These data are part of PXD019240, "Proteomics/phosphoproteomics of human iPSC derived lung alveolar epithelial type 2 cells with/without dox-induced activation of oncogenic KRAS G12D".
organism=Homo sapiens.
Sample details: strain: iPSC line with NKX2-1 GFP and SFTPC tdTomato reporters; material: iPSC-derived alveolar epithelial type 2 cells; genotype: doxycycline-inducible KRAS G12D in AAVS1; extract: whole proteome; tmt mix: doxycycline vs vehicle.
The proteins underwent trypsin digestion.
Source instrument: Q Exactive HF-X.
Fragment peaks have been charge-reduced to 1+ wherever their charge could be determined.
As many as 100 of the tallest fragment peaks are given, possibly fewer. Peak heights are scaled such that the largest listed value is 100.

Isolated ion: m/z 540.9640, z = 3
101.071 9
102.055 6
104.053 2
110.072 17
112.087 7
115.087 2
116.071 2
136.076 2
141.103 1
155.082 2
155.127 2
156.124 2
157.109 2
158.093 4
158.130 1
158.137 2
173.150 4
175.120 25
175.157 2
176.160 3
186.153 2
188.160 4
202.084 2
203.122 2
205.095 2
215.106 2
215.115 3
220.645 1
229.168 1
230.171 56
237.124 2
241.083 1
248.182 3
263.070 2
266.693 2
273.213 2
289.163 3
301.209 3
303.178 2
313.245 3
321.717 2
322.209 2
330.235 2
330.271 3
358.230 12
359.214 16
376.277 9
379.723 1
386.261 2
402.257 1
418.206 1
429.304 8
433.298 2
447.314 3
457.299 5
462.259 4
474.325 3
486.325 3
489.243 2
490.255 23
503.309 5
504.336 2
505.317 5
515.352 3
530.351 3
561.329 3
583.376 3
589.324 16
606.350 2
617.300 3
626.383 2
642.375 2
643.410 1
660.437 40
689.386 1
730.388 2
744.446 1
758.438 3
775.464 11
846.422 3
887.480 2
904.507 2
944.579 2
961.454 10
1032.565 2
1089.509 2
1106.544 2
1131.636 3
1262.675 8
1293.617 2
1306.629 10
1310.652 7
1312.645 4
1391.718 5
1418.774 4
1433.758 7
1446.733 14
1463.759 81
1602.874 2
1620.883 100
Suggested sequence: (+229.16)-EMVQEDQK(+229.16)R
Assignment confidence: secure, 99%
Molecular formula: C62[13C]8H119N17[15N]2O22S
Monoisotopic mass: 1619.8707 Da
Precursor mass error: -0.3 ppm
Explained intensity: 55%
Bonds covered: 8 of 8
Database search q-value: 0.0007
From protein: ADP-ribosylation factor-binding protein GGA1 (GGA1, Q9UJY5)
Residues: 199-207
Order not fixed by the main ion series: none
Assignments:
y1: 175.12
y2 2+: 266.69
y3: 660.44
y4: 775.46
y5: 904.51
y6: 1032.57
y7: 1131.64
y8: 1262.68
b1: 359.21
b2: 490.26
b3: 589.32
b5: 846.42
b6: 961.45
b7: 1089.51
y1-H2O: 157.11
y1-NH3: 158.09
y2-NH3: 515.35
y3-NH3: 643.41
y3-NH3 2+: 322.21
y4-NH3: 758.44
y4-NH3 2+: 379.72
y5-NH3: 887.48
a2: 462.26
a3: 561.33
precursor: 1620.88
imm Q: 101.07
imm E: 102.06
imm M: 104.05
imm R-NH3: 112.09
cleaved tag: 230.17